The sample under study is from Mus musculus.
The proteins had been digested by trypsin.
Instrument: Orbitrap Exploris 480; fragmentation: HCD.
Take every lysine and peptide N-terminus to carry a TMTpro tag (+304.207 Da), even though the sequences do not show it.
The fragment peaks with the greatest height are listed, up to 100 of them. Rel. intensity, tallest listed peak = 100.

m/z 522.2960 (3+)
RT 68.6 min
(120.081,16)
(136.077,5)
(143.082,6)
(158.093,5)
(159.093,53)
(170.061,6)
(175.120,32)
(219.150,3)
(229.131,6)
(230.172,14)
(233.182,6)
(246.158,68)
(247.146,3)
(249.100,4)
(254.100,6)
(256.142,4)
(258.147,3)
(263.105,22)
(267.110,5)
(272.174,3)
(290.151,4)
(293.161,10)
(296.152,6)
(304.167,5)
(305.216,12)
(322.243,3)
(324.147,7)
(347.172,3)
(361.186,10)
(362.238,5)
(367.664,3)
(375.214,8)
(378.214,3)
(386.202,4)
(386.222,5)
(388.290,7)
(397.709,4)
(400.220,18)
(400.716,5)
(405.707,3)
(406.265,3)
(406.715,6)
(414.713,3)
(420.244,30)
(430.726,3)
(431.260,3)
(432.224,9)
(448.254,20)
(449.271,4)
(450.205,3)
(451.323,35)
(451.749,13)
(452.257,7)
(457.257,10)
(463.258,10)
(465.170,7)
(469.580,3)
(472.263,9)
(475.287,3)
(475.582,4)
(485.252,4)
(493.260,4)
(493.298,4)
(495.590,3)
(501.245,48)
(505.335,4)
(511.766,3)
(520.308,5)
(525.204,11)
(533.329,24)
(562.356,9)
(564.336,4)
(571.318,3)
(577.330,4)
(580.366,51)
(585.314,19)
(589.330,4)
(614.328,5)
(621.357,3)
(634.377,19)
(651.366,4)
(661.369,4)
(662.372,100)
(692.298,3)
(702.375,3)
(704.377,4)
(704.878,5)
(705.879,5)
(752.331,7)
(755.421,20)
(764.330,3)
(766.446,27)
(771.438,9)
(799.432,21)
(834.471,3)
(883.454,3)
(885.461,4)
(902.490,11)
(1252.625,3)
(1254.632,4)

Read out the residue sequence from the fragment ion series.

Precursor record: m/z 522.2960 | charge 3+ | neutral mass 1563.866 Da.

Stepping through the y ions from the C-terminus, beginning from water plus a proton (19.018):
y1 451.323: +432.305 = K(+304.21)
y2 580.366: +129.043 = E
y3 766.446: +186.080 = W
Remainder from the last y ion to MH+: 798.43 = residues not identified by this step

b series (read from the N-terminus; start 1.007, a proton):
b1 420.244: +419.237 = D with the terminal +304.21
b2 533.329: +113.085 = L/I
b3 662.372: +129.043 = E
b4 799.432: +137.060 = H
The whole peptide (MH+ - H2O) lies 747.43 above the last b ion, matching residues not identified by this step

The matching peptide is DLEHWEK; 1563.854 Da is its calculated mass. Note that the steps do not separate L from I.

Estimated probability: 99%
Fragment annotation:
- immonium W, 159.093
- cleaved tag, 305.216
- y3-NH3++, 375.214
- b4++, 400.220
- b1+, 420.244
- y1+, 451.323
- y4++, 452.257
- b5++, 493.260
- a2+, 505.335
- b2+, 533.329
- y2-H2O+, 562.356
- y2+, 580.366
- a3+, 634.377
- b3+, 662.372
- y3+, 766.446
- a4+, 771.438
- b4+, 799.432